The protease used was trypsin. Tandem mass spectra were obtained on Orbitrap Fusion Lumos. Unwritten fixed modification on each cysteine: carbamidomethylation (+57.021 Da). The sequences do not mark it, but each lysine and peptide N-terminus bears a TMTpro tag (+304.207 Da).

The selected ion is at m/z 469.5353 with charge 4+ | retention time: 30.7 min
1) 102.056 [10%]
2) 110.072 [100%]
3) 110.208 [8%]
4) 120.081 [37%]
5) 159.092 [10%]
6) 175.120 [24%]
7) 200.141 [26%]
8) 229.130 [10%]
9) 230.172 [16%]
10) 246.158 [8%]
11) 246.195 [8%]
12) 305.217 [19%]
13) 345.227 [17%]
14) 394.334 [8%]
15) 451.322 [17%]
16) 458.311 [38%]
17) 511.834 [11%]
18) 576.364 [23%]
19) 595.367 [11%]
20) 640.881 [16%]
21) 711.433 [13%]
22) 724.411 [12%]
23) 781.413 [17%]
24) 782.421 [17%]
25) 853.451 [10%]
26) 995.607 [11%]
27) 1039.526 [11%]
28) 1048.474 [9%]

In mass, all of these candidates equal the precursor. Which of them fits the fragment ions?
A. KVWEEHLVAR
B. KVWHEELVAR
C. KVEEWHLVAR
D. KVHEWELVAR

Answer: A, KVWEEHLVAR. b and y ions matched in the spectrum: 11 for A, 7 for B, 7 for C and 5 for D.

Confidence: high
Peaks accounted for: 102.056: imm E; 110.072: imm H; 159.092: imm W; 175.120: y1; 229.130: y2-NH3; 246.158: y2; 305.217: intact tag; 345.227: y3; 458.311: y4; 511.834: b3++; 576.364: b4++; 595.367: y5; 640.881: b5++; 724.411: y6; 853.451: y7; 1039.526: y8